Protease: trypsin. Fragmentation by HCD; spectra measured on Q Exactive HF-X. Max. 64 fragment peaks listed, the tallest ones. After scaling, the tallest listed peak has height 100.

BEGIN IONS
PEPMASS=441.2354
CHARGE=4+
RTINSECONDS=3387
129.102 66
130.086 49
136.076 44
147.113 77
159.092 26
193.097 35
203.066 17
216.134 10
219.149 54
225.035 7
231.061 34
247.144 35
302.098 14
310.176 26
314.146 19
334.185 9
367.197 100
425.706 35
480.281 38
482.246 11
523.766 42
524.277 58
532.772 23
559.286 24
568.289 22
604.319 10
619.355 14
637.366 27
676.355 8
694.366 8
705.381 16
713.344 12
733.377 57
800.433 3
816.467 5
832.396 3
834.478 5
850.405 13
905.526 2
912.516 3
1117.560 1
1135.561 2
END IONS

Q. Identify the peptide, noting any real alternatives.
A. DDASKPVHLTAFLGYK (near certain)

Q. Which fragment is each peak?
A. 147.113 [y1], 310.176 [y2], 367.197 [y3], 480.281 [y4], 912.516 [y8], 231.061 [b2], 302.098 [b3], 713.344 [b7], 850.405 [b8], 425.706 [b8++], 482.246 [b9++], 532.772 [b10++], 568.289 [b11++], 129.102 [y1-H2O], 130.086 [y1-NH3], 832.396 [b8-H2O], 523.766 [b10-H2O++], 1117.560 [b11-H2O], 559.286 [b11-H2O++], 203.066 [a2], 216.134 [SK internal], 334.185 [PVH internal], 619.355 [PVHLTA internal], 136.076 [immonium Y]